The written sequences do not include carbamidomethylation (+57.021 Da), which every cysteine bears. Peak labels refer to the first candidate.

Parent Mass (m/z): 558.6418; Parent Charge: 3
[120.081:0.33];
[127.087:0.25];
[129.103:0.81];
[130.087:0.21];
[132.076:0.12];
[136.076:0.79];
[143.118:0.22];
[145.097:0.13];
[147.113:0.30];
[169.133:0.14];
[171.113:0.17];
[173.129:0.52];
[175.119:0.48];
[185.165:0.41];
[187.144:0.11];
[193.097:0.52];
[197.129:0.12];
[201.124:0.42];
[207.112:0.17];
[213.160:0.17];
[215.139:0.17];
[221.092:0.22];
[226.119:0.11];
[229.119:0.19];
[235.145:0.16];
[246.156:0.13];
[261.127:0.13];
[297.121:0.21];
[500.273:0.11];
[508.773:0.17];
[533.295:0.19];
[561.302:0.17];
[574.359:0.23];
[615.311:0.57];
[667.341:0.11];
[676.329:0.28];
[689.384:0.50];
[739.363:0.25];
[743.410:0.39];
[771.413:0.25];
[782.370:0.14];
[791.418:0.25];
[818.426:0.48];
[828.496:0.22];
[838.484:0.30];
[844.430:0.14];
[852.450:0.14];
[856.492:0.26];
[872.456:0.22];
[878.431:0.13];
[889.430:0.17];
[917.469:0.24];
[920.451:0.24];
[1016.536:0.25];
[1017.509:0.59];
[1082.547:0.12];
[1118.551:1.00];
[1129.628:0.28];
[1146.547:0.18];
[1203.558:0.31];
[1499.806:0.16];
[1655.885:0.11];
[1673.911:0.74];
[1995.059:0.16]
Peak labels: {"129.103": "y1-H2O", "130.087": "y1-NH3", "147.113": "y1", "574.359": "y6", "615.311": "b5", "689.384": "y7", "743.410": "b6", "818.426": "y8", "828.496": "a7", "838.484": "b7-H2O", "856.492": "b7", "1082.547": "b9-H2O", "1673.911": "precursor"}
Sequence: TRELDKLEN(deam)SLGGIK, probability 0.99
Modifications: deamidation on N9; Elemental formula: C71H124N20O26; Calculated monoisotopic mass: 1672.8996 Da; Bonds covered: 6 of 14; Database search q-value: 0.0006; From protein: Small ribosomal subunit protein uS2 (rpsB, A0A176X538); Residues: 138-152; Taxon: Enterobacter cloacae; Residues the ladder does not order: T1-D5, S10-I14

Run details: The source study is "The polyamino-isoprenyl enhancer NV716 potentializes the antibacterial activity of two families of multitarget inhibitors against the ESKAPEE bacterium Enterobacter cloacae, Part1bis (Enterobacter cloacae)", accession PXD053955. Taxon: Enterobacter cloacae. Recorded for this sample: strain: ATCC 23355; material: cell lysate; extract: streptavidin enrichment of click-labelled proteins. The proteins underwent trypsin digestion. Acquisition instrument: Q Exactive Plus. These are deconvoluted peaks, so an ion of higher charge, the precursor included, can appear at its 1+ m/z.